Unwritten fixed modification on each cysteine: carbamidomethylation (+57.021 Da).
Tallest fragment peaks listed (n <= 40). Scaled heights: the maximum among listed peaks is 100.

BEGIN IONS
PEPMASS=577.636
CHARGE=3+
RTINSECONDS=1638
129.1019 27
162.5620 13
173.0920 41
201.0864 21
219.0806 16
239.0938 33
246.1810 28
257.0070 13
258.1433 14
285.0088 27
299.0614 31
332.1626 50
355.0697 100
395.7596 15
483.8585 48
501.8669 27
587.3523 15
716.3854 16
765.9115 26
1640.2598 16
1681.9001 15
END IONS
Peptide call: AEAEKAKGETEAEVIR
Estimated confidence: 0.60
Annotated peaks:
  173.0920 a2
  201.0864 b2
  587.3523 y5
  716.3854 y6
  765.9115 y14^2

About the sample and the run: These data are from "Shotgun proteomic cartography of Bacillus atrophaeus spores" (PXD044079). This sample is of Bacillus atrophaeus ATCC 9372 origin. Conditions of this sample: strain: ATCC 9372; material: spores; extract: SDS-PAGE single band, trypsin digest. The peptides result from digestion with trypsin. Spectrometer: Q Exactive HF.